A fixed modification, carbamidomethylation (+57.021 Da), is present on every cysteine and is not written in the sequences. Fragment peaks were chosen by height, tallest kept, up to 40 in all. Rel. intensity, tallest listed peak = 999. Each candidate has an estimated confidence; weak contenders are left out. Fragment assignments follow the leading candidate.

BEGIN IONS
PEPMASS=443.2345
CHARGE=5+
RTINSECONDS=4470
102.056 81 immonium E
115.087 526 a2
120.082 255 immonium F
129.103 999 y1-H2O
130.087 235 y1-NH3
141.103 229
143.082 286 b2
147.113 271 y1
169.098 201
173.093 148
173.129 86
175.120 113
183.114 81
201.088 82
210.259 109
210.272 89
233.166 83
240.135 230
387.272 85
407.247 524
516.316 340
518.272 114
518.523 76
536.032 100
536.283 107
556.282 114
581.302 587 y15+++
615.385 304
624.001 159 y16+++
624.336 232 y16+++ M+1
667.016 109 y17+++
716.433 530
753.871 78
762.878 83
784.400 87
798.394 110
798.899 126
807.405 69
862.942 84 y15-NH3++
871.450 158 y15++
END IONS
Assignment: AAAEKPAGRPMRYPYTFSAK
Reliability: highly likely
Molecular formula: C100H154N28O27S
Precursor error: +4.6 ppm
Bond coverage: 5 of 19
Protein match: Reduction of Rh1, isoform A (roh, Q0E8X7)
Location: 5-24
Neutral mass: 2211.136 Da
Stretches of unproven order: P6-A19

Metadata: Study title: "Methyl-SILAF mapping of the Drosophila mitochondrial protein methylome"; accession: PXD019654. Origin (species): Drosophila melanogaster. The peptides result from digestion with trypsin. Fragmentation mode: HCD.